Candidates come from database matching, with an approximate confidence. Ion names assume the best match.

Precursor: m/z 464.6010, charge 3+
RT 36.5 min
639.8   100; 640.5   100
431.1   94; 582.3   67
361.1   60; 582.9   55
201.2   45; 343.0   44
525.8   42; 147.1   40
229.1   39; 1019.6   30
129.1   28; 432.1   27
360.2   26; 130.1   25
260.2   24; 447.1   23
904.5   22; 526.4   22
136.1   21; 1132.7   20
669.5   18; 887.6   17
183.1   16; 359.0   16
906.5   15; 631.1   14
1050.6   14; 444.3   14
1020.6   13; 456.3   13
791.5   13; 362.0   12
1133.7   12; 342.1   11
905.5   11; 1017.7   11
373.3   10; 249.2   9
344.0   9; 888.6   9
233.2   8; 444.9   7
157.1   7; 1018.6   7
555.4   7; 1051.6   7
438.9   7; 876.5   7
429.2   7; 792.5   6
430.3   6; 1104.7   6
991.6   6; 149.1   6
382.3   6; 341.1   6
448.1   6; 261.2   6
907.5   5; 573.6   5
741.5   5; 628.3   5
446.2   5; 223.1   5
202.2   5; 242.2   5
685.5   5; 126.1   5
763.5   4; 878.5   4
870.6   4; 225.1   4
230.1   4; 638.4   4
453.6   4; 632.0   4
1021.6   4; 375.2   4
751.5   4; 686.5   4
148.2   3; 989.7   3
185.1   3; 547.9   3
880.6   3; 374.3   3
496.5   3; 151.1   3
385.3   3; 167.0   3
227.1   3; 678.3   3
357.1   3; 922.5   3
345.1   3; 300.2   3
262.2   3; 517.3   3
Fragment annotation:
- 639.8: y11 2+
- 582.3: y10 2+
- 201.2: a2
- 343.0: y6 2+
- 525.8: y9 2+
- 147.1: y1
- 229.1: b2
- 1019.6: b9
- 129.1: y1-H2O
- 260.2: y2
- 136.1: immonium Y
- 1132.7: b10
- 887.6: y8
- 631.1: y11-H2O 2+
- 1050.6: y9
- 444.3: y8 2+
- 1020.6: b9 isotope
- 1133.7: b10 isotope
- 373.3: y3
- 888.6: y8 isotope
- 1051.6: y9 isotope
- 242.2: y2-H2O
- 685.5: y6
- 870.6: y8-NH3
- 374.3: y3 isotope
Plausible peptides:
* IDLYSDRGVLLK, very strong, 99%
Theoretical neutral mass: 1390.7820 Da
Explained intensity: 42%
Bonds covered: 8 of 11
Source protein: Methyl-coenzyme M reductase subunit beta (mcrB, F4BXY4)
Organism: Methanothrix soehngenii
Residues the ladder does not order: S5-D6, R7-V9

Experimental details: Conditions of this sample: organism: Ruminiclostridium cellulolyticum + Desulfovibrio vulgaris + Methanospirillum hungatei + Methanosaeta concilii; strain: H10 + Hildenborough + JF-1 + GP6; material: cells (quad-culture cell pellet); medium: modified VM medium with 10 g/L cellulose. The protein sample was treated with trypsin for digestion. The instrument in this experiment was LTQ Orbitrap Elite; ions were fragmented by HCD. Fragment m/z values are accurate only to about 0.5.